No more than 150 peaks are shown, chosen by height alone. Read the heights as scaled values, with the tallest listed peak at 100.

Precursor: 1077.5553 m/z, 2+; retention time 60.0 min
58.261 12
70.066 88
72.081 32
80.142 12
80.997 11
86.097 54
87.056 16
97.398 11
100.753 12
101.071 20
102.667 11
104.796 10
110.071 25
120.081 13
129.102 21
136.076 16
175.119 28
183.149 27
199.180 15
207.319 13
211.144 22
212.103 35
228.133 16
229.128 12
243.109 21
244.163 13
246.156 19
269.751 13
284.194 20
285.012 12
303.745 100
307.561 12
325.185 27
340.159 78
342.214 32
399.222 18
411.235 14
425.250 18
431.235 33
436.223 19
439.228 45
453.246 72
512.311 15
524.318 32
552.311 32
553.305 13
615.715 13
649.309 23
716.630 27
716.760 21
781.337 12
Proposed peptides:
1. LPNQVQDLVQAGELSMGQAR | 90%
PTMs: none
Monoisotopic mass: 2153.0899 Da
Error: +2.9 ppm
Share of listed intensity explained: 54%
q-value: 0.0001
From protein: Chromosome segregation DNA-binding protein (FTRO_0120090, A0A3F3HI76)
Protein's organism: Fructobacillus tropaeoli
Observed mass: 2153.096 Da
What each peak is: 175.119 = y1 +R | 246.156 = y2 +A | 431.235 = y4 +GQ | 649.309 = y6 +SM | 211.144 = b2 +LP | 325.185 = b3 +N | 453.246 = b4 +Q | 552.311 = b5 +V | 229.128 = y2-NH3 | 436.223 = b4-NH3 | 183.149 = a2 | 425.250 = a4 | 524.318 = a5 | 340.159 = int. PNQ | 439.228 = int. PNQV | 70.066 = imm P | 72.081 = imm V | 86.097 = imm L/I | 87.056 = imm N | 101.071 = imm Q

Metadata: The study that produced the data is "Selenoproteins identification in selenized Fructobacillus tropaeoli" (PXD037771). The sample was taken from Fructobacillus tropaeoli. The sample: strain: CRL 2034; material: cell-free extract; medium: MRSf; time: 24 h growth; extract: size-exclusion chromatography selenium peak fraction, trypsin digest. Digestion enzyme: trypsin. Spectra were acquired by HCD fragmentation; the instrument was Q Exactive HF.